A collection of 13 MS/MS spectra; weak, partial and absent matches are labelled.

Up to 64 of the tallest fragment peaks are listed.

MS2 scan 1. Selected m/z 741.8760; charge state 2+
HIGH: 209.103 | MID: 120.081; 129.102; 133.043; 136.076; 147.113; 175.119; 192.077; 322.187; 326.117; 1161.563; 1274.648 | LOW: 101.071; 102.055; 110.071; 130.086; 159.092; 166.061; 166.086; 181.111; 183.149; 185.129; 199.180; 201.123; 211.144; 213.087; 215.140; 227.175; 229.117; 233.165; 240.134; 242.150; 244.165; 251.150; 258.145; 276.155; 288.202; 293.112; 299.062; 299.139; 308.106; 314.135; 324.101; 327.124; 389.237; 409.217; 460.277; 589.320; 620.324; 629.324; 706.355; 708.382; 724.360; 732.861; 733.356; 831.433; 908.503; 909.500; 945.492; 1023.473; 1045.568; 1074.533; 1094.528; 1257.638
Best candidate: AHLSENELEALEK (very strong, 99%)
Explained intensity: 48%
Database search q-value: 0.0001
Order not shown by the fragments: N6-L8
Labelled peaks: 102.06 [E immonium], 110.07 [H immonium], 129.10 [y1-H2O], 130.09 [y1-NH3], 147.11 [y1], 181.11 [a2], 185.13 [internal AL], 201.12 [internal LS], 209.10 [b2], 251.15 [internal HL], 258.15 [y2-H2O], 276.16 [y2], 322.19 [b3], 389.24 [y3], 409.22 [b4], 460.28 [y4], 589.32 [y5], 706.36 [y12²⁺], 733.36 [parent-NH3²⁺], 945.49 [y8], 1023.47 [b9], 1074.53 [y9], 1161.56 [y10], 1274.65 [y11]

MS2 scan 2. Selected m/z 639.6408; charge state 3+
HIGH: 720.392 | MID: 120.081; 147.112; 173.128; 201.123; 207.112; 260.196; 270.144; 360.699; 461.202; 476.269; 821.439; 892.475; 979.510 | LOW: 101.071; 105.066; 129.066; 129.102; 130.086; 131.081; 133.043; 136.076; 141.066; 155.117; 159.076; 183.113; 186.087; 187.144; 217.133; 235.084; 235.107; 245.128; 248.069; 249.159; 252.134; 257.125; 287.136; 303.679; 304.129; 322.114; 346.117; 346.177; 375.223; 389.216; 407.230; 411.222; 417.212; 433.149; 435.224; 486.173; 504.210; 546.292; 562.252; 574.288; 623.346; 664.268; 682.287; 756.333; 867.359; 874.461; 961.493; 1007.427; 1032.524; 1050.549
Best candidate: LSSFSC(cam)GQASATPFTDIK (very strong, 99%)
Explained intensity: 88%
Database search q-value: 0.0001
Order not shown by the fragments: L1-S2, S3-F4, S5-C6, G7-Q8
Labelled peaks: 101.07 [Q immonium], 120.08 [F immonium], 129.10 [y1-H2O], 130.09 [y1-NH3], 131.08 [internal AS-CO], 133.04 [C(cam) immonium], 141.07 [internal AS-H2O], 147.11 [y1], 159.08 [internal AS], 173.13 [a2], 183.11 [b2-H2O], 186.09 [internal GQ], 201.12 [b2], 207.11 [internal SF-CO], 217.13 [internal PF-CO], 235.11 [internal SF], 245.13 [internal PF], 248.07 [internal SC(cam)], 257.13 [internal GQA], 260.20 [y2], 270.14 [b3-H2O], 287.14 [internal QAS], 346.12 [internal C(cam)GQ], 346.18 [internal TPF], 360.70 [y6²⁺], 375.22 [y3], 407.23 [a4], 411.22 [y7²⁺], 417.21 [b4-H2O], 433.15 [internal SC(cam)GQ], 435.22 [b4], 461.20 [internal PFTD], 476.27 [y4], 574.29 [internal PFTDI], 623.35 [y5], 664.27 [b6-H2O], 682.29 [b6], 720.39 [y6], 821.44 [y7], 867.36 [b8], 874.46 [y8-H2O], 892.48 [y8], 961.49 [y9-H2O], 979.51 [y9], 1007.43 [b10-H2O], 1032.52 [y10-H2O], 1050.55 [y10]

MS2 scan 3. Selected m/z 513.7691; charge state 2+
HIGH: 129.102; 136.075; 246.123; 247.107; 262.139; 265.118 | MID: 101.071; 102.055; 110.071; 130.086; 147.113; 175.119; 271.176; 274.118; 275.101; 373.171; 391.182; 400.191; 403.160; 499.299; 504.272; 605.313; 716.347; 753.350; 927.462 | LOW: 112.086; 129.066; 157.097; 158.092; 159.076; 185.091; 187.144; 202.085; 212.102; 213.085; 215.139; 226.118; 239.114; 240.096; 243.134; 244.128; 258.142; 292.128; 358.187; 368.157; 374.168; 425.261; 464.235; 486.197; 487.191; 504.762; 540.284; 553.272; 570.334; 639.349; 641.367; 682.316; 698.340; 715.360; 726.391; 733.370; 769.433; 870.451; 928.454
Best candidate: VGGSSVDLHR (very strong, 99%)
Explained intensity: 17%
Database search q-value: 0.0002
Order not shown by the fragments: G3-S4, S5-V6
Labelled peaks: 110.07 [H immonium], 112.09 [R-NH3 immonium], 129.10 [a2], 157.10 [b2], 158.09 [y1-NH3], 175.12 [y1], 425.26 [y3], 464.24 [y9²⁺], 504.76 [parent-H2O²⁺], 540.28 [y4], 715.36 [b8], 726.39 [y6], 927.46 [y9]

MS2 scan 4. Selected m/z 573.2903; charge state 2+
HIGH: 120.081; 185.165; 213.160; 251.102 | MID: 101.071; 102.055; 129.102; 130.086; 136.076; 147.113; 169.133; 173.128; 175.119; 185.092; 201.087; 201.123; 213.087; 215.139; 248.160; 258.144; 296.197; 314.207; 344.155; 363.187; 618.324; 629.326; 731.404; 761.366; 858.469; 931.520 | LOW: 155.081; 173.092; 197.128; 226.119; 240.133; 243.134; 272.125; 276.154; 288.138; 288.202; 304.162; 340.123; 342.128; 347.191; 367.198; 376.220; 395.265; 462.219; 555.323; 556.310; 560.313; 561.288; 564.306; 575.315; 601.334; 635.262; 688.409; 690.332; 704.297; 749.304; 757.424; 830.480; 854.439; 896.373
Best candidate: EAALAEVADEK (very strong, 99%)
Explained intensity: 20%
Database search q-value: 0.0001
Order not shown by the fragments: E1-A2, A8-D9
Labelled peaks: 102.06 [a1], 129.10 [y1-H2O], 130.09 [y1-NH3], 147.11 [y1], 173.09 [a2], 201.09 [b2], 258.14 [y2-H2O], 272.13 [b3], 276.15 [y2], 367.20 [b4-H2O], 462.22 [y4], 561.29 [y5], 690.33 [y6], 761.37 [y7]

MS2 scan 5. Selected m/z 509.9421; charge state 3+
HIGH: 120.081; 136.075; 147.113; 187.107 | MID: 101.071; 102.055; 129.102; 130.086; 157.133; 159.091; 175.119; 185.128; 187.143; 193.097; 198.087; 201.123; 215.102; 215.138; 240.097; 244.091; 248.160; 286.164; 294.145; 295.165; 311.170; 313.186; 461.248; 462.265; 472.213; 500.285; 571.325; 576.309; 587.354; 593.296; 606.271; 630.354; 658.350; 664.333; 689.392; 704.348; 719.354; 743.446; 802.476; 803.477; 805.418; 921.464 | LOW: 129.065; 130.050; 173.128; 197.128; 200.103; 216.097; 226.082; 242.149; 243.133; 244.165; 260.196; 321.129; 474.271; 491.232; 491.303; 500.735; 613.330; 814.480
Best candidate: QSQQLEALQQQVK (strong, 90%)
Explained intensity: 20%
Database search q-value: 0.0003
Order not shown by the fragments: Q1-S2, L5-E6, Q9-V12
Labelled peaks: 101.07 [a1], 102.06 [E immonium], 129.10 [y1-H2O], 130.09 [y1-NH3], 147.11 [y1], 198.09 [b2-H2O], 216.10 [b2], 472.21 [b4], 613.33 [y5-NH3], 630.35 [y5], 743.45 [y6], 814.48 [y7]

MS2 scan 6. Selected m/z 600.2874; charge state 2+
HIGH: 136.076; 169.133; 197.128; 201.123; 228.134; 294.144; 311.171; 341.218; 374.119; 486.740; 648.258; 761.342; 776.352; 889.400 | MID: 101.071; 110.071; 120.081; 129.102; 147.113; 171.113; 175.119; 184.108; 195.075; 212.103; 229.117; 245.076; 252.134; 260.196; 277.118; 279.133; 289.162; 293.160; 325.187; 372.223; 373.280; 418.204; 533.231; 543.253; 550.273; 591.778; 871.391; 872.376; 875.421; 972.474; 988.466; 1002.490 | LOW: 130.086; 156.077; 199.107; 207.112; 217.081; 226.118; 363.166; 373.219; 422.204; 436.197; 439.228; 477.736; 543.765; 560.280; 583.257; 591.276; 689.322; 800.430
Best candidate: NPVQLDDEGGR (very strong, 99%)
Explained intensity: 42%
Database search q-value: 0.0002
Order not shown by the fragments: N1-P2
Labelled peaks: 101.07 [Q immonium], 175.12 [y1], 184.11 [a2], 195.08 [b2-NH3], 212.10 [b2], 289.16 [y3], 293.16 [b3-H2O], 294.14 [b3-NH3], 311.17 [b3], 325.19 [internal PVQ], 341.22 [internal VQL], 418.20 [y4], 422.20 [b4-NH3], 436.20 [y8-H2O²⁺], 439.23 [b4], 533.23 [y5], 591.28 [parent-H2O²⁺], 591.78 [parent-NH3²⁺], 648.26 [y6], 761.34 [y7], 871.39 [y8-H2O], 872.38 [y8-NH3], 889.40 [y8], 988.47 [y9]

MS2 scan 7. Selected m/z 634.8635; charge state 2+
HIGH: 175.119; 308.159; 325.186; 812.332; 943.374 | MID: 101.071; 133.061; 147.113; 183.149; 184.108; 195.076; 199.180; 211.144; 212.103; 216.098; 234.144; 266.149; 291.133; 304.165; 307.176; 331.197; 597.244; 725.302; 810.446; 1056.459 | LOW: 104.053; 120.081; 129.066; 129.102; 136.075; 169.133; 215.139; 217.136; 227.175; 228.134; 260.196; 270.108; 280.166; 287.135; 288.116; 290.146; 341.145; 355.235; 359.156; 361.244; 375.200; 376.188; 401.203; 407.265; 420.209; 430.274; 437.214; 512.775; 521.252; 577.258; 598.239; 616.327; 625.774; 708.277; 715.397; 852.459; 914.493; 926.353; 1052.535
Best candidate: LLQAQGVEVPSK (strong, 90%)
Explained intensity: 16%
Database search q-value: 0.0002
Order not shown by the fragments: A4-Q5, G6-V9
Labelled peaks: 101.07 [Q immonium], 129.10 [y1-H2O], 147.11 [y1], 199.18 [a2], 227.18 [b2], 234.14 [y2], 331.20 [y3], 355.24 [b3], 512.78 [y10-H2O²⁺], 715.40 [y7], 914.49 [y9]

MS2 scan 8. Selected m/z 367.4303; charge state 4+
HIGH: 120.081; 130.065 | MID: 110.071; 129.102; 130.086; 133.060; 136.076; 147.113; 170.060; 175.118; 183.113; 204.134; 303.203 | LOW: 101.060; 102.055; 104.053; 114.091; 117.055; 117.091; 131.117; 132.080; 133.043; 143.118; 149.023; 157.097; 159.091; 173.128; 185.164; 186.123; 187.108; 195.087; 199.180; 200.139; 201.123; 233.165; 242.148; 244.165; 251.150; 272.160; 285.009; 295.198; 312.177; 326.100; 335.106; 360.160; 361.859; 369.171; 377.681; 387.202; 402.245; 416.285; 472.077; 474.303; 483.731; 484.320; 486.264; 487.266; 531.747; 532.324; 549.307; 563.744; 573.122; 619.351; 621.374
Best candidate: LQVC(cam)GHEM(ox)LAHR (strong, 90%)
Explained intensity: 14%
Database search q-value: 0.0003
Order not shown by the fragments: L1-Q2, G5-A10
Labelled peaks: 102.06 [E immonium], 104.05 [M immonium], 110.07 [H immonium], 133.04 [C(cam) immonium], 175.12 [y1], 242.15 [b2], 312.18 [y2], 483.73 [y8²⁺], 531.75 [y9-CH4SO²⁺], 563.74 [y9²⁺]

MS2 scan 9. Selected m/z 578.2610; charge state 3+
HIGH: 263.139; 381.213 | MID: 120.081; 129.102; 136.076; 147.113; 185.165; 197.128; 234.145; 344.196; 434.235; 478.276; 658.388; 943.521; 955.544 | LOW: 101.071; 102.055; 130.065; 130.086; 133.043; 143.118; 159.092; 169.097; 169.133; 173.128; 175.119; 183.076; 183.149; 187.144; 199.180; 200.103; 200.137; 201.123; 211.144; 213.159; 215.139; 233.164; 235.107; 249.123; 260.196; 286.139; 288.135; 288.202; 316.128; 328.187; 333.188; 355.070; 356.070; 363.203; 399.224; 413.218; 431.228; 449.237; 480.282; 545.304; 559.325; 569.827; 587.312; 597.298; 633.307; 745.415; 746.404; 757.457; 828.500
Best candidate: LLMM(ox)AGIDDC(cam)YTSAR (weak, 50%) or LLM(ox)MAGIDDC(cam)YTSAR (weak, 40%)
Too few site-determining ions to place the modification firmly.
Labelled peaks (first sequence): 133.04 [C(cam) immonium], 136.08 [Y immonium], 175.12 [y1], 199.18 [a2], 333.19 [y3], 434.24 [y4], 597.30 [y5], 633.31 [b6]

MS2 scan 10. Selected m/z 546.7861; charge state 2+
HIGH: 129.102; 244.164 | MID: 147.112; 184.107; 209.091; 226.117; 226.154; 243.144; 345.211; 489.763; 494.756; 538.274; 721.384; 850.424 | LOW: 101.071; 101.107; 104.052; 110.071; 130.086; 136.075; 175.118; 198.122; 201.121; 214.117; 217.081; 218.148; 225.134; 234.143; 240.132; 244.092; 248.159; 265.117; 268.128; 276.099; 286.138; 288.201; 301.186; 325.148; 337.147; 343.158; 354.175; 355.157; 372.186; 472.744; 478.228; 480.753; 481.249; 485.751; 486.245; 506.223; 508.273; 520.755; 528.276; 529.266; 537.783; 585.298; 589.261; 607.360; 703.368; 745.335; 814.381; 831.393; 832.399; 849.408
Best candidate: NKENVYTPK (very strong, 99%)
Explained intensity: 69%
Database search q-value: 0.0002
Order not shown by the fragments: N4-V5
Labelled peaks: 101.11 [K immonium], 129.10 [y1-H2O], 130.09 [y1-NH3], 136.08 [Y immonium], 147.11 [y1], 214.12 [internal NV], 225.13 [b2-H2O], 226.12 [b2-NH3], 226.15 [y2-H2O], 243.14 [b2], 244.09 [internal EN], 244.16 [y2], 265.12 [internal YT], 325.15 [internal ENV-H2O], 343.16 [internal ENV], 345.21 [y3], 354.18 [b3-H2O], 355.16 [b3-NH3], 372.19 [b3], 478.23 [internal NVYT], 481.25 [y8-NH3²⁺], 489.76 [y8²⁺], 506.22 [internal ENVY], 508.27 [y4], 537.78 [parent-H2O²⁺], 538.27 [parent-NH3²⁺], 585.30 [b5], 703.37 [y6-H2O], 721.38 [y6], 831.39 [b7-H2O], 849.41 [b7], 850.42 [y7]

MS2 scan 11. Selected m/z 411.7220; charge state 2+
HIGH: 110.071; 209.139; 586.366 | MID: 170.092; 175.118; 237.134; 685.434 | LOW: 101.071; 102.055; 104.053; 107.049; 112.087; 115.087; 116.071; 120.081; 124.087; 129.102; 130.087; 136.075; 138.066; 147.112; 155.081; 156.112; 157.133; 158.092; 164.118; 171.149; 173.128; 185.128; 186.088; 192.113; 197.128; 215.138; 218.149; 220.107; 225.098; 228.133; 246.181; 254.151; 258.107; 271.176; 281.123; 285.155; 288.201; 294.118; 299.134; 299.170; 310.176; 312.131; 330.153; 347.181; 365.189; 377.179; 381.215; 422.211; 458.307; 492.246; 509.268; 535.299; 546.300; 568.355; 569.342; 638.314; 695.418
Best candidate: LAEQYAK (moderate, 70%) or DVVQAYK (very weak, 15%)
More than one sequence is compatible with the scan.
Labelled peaks (first sequence): 101.07 [Q immonium], 102.06 [E immonium], 129.10 [y1-H2O], 130.09 [y1-NH3], 136.08 [Y immonium], 147.11 [y1], 157.13 [a2], 185.13 [b2], 218.15 [y2], 381.22 [y3], 492.25 [y4-NH3], 509.27 [y4], 638.31 [y5]

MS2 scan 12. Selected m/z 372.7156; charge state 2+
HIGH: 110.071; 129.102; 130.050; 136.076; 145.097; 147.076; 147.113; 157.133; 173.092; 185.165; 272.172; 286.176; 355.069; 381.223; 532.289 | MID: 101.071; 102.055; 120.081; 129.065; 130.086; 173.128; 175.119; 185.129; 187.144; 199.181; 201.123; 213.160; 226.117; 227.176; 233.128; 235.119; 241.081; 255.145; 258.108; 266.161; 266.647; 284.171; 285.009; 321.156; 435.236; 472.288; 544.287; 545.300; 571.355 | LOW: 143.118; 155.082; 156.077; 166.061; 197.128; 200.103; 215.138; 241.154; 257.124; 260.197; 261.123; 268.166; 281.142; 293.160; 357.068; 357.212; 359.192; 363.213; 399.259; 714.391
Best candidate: TALLAQQ (strong, 95%)
Explained intensity: 21%
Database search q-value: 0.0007
Order not shown by the fragments: T1-A2, A5-Q6
Labelled peaks: 101.07 [Q immonium], 129.07 [y1-H2O], 130.05 [y1-NH3], 145.10 [a2], 147.08 [y1], 155.08 [b2-H2O], 173.09 [b2], 257.12 [y2-H2O], 258.11 [y2-NH3], 268.17 [b3-H2O], 286.18 [b3], 399.26 [b4]

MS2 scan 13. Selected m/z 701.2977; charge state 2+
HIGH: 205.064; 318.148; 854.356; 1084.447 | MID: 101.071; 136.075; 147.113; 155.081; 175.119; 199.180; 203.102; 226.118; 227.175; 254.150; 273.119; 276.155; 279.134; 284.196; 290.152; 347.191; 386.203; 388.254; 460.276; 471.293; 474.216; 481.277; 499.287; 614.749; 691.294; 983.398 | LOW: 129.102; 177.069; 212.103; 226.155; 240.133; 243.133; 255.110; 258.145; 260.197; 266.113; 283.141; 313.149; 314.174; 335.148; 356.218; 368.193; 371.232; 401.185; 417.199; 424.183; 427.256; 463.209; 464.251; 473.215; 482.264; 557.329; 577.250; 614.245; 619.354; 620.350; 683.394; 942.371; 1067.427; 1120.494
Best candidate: M(ox)GITEYNNQC(cam)R (very strong, 99%)
Explained intensity: 42%
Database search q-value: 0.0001
Order not shown by the fragments: M1-G2
Labelled peaks: 101.07 [Q immonium], 136.08 [Y immonium], 175.12 [y1], 177.07 [a2], 205.06 [b2], 254.15 [b3-CH4SO], 290.15 [a3], 318.15 [b3], 335.15 [y2], 401.19 [b4-H2O], 463.21 [y3], 577.25 [y4], 691.29 [y5], 854.36 [y6], 983.40 [y7], 1084.45 [y8]

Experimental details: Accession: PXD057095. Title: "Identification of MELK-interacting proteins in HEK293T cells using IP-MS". The sample was prepared from Homo sapiens. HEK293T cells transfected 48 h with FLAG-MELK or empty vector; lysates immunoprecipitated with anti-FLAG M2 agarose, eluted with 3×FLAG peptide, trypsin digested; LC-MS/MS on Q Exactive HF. The protease used was trypsin. These are HCD spectra acquired on Q Exactive HF.